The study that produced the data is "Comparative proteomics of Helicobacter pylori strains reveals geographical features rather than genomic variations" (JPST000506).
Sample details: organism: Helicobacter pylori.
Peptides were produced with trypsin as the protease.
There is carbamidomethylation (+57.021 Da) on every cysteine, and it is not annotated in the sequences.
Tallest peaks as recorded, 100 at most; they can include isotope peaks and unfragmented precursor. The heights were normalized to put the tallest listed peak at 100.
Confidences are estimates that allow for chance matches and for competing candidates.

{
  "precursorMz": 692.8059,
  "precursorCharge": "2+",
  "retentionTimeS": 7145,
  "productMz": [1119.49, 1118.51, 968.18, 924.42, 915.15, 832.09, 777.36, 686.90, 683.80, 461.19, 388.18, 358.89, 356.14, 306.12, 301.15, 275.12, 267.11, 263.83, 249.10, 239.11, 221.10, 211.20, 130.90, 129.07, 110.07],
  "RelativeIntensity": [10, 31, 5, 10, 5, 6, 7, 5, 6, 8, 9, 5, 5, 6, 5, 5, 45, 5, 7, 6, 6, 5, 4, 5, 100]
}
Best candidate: HEGHFGFNASN(-nh3)GK
Estimated confidence: doubtful
Precursor neutral mass: 1383.597 Da
What each peak is: 110.07 = imm(H) | 239.11 = a2 | 249.10 = b2-H2O | 267.11 = b2 | 301.15 = y3 | 306.12 = b3-H2O | 388.18 = y4 | 461.19 = b4 | 683.80 = parent-H2O++ | 777.36 = y8 | 924.42 = y9 | 1118.51 = y11